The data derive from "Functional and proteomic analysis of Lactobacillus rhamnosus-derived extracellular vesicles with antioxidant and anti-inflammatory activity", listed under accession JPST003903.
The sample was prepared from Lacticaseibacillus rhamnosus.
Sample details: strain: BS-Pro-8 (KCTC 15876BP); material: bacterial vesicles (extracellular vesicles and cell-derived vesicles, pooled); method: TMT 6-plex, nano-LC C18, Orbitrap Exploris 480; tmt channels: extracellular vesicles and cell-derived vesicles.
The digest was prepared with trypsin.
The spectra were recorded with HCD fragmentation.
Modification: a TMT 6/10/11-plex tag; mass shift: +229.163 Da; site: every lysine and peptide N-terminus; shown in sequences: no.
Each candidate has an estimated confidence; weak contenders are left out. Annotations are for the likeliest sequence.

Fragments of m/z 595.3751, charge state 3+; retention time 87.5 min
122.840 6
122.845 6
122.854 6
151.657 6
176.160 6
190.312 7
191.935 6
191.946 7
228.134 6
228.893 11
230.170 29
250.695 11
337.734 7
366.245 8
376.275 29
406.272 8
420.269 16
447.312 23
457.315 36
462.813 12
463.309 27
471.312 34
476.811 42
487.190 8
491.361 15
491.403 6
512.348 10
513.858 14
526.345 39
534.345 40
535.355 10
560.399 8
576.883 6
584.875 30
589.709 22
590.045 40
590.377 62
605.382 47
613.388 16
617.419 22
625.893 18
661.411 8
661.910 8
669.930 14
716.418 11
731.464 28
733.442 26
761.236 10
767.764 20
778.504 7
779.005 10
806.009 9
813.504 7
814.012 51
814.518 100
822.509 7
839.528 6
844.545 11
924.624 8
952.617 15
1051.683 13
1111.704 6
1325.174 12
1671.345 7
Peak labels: 376.275 y1 +K, 463.309 y2 +S, 534.345 y3 +A, 605.382 y4 +A, 733.442 y5 +Q, 839.528 b6, 420.269 b6 2+, 952.617 b7 +L, 476.811 b7 2+, 1051.683 b8 +V, 526.345 b8 2+, 590.377 b9 2+ +Q, 625.893 b10 2+ +A, 661.411 b11 2+ +A, 716.418 y5-NH3, 822.509 b6-NH3, 924.624 a7, 228.134 internal VQ, 230.170 intact tag, 661.910 b11 2+ isotope
Proposed peptide: ARPATLLVQAASK
Assignment confidence: firm
Modified residues: only the fixed ones
Explained intensity: 40%
Bonds covered: 7 of 12
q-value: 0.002
Precursor neutral mass: 1783.103 Da